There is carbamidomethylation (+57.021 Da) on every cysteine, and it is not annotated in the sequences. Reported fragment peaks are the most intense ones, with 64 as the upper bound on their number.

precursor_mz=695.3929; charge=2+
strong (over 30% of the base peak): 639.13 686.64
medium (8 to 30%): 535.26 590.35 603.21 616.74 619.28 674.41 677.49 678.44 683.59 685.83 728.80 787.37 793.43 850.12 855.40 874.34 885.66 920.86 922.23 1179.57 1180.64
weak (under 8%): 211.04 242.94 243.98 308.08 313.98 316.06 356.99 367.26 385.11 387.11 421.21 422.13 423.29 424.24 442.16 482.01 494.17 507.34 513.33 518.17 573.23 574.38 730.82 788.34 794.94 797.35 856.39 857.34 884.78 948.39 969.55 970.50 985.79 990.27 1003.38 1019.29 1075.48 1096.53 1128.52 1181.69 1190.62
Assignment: IPPLNPGQGPGPNK(+4.03)
Confidence in the match: 99%
Modified residues: a SILAC label on K14
Calculated mass: 1388.7714 Da
Precursor mass error: -0.1 ppm
Matched intensity: 46%
Backbone bonds with an ion: 7 of 13
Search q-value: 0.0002
Source protein: pre-mRNA 3' end processing protein WDR33 (WDR33, Q9C0J8)
Residues: 943-956
Species: Homo sapiens
Order not fixed by the main ion series: P6-Q8, P10-K14
Labelled peaks:
| m/z | ion |
|---|---|
| 573.23 | y6+ |
| 855.40 | y9+ |
| 969.55 | y10+ |
| 1179.57 | y12+ |
| 590.35 | y12++ |
| 639.13 | y13++ |
| 211.04 | b2+ |
| 308.08 | b3+ |
| 421.21 | b4+ |
| 535.26 | b5+ |
| 874.34 | b9+ |
| 518.17 | b5-NH3+ |
| 507.34 | a5+ |
| 686.64 | prec-H2O++ |
| 970.50 | y10+ M+1 |
| 1180.64 | y12+ M+1 |

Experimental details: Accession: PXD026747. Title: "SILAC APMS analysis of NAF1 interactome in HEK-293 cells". Sample species: Homo sapiens. Recorded for this sample: strain: Flp-In T-REx 293; material: cells; time: 3 h induction. The digestion used trypsin. Acquired on LTQ Orbitrap Elite. Low-resolution MS/MS; allow 0.5 m/z on fragment masses.